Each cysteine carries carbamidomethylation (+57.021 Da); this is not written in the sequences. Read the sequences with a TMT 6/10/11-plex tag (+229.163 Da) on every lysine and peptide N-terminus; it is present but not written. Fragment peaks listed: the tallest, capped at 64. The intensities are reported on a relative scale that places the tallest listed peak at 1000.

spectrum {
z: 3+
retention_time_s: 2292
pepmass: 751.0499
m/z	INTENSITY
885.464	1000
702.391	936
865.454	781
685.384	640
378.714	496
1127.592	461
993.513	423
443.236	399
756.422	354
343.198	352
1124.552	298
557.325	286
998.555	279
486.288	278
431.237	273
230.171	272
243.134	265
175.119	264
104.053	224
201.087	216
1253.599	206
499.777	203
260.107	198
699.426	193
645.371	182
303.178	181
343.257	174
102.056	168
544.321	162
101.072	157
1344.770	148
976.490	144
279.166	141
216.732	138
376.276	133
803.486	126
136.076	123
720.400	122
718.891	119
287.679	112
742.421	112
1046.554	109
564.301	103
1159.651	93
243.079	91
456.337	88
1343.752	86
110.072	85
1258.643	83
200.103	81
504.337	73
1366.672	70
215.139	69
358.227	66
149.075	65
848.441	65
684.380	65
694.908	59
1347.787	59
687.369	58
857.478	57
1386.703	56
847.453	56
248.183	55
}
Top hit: AGQAQAELEMQYGTLQQR (confident, 99%)
Calculated monoisotopic mass: 2250.1266 Da; Source protein: Golgin B1 (Golgb1, G3V6A8); Protein positions: 351-368; Order not shown by the fragments: A1-G2
Interpreted peaks:
101.072,imm(Q)
102.056,imm(E)
104.053,imm(M)
136.076,imm(Y)
175.119,y1
200.103,internal QA
201.087,internal AE
215.139,internal TL
230.171,cleaved tag
243.134,internal EL
260.107,internal MQ
303.178,y2
343.198,internal TLQ
358.227,b2
431.237,y3
486.288,b3
544.321,y4
557.325,b4
645.371,y5
684.380,y6-H2O
685.384,b5
702.391,y6
756.422,b6
865.454,y7
885.464,b7
976.490,y8-NH3
993.513,y8
998.555,b8
1124.552,y9
1127.592,b9
1253.599,y10
1258.643,b10
1366.672,y11
1386.703,b11

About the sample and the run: The sample was taken from Rattus norvegicus. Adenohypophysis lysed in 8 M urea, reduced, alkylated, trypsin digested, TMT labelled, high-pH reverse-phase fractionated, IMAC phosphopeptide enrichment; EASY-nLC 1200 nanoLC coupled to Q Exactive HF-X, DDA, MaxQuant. The digesting enzyme was trypsin. Fragmentation technique: HCD.